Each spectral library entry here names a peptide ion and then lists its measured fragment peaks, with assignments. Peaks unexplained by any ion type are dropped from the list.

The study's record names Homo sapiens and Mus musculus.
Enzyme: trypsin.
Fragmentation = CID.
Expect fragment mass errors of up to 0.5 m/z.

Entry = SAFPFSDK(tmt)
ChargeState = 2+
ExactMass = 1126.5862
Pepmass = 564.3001
306.19; 49 (b3) | 376.31; 72 (y1) | 411.79; 1000 (y5^2) | 485.30; 233 (y6^2) |
491.34; 30 (y2) | 550.10; 40 (b5) | 555.39; 44 (precursor-H2O^2) | 578.24; 37 (y3) |
637.30; 22 (b6) | 725.28; 34 (y4) | 822.51; 221 (y5)
$$$$
Conf.: 99%

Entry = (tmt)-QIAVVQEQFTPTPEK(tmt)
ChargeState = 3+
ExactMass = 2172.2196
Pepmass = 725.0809
301.75; 51 (y3^2) | 376.38; 39 (y1) | 400.70; 136 (y5^2) | 451.22; 90 (y6^2) |
499.35; 42 (b7^2) | 563.40; 37 (b8^2) | 602.26; 131 (y3) | 636.87; 488 (b9^2) |
641.38; 80 (b4) | 678.57; 106 (b10-H2O^2) | 687.49; 1000 (b10^2) | 740.51; 94 (b5) |
786.43; 50 (b12^2) | 800.41; 502 (y5) | 801.36; 96 (y5+i) | 901.44; 134 (y6) |
997.67; 37 (b7) | 1373.75; 148 (b10) | 1374.73; 39 (b10+i)
$$$$
Conf.: 99%

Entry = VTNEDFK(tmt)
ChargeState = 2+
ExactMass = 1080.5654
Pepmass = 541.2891
173.16; 22 (a2) | 201.16; 86 (b2) | 315.19; 51 (b3) | 359.20; 67 (y1-NH3) |
376.31; 943 (y1) | 416.26; 64 (a4) | 427.20; 66 (b4-NH3) | 432.50; 138 (y5-H2O^2) |
441.25; 710 (y5^2) | 444.23; 388 (b4) | 491.81; 375 (y6^2) | 523.47; 1000 (y2) |
532.46; 878 (precursor-H2O^2) | 559.20; 400 (b5) | 560.07; 17 (b5+i) | 638.39; 992 (y3) |
639.38; 82 (y3+i) | 678.30; 26 (a6) | 688.26; 108 (b6-H2O) | 706.28; 296 (b6) |
767.41; 349 (y4) | 881.40; 328 (y5) | 882.34; 23 (y5+i)
$$$$
Conf.: 99%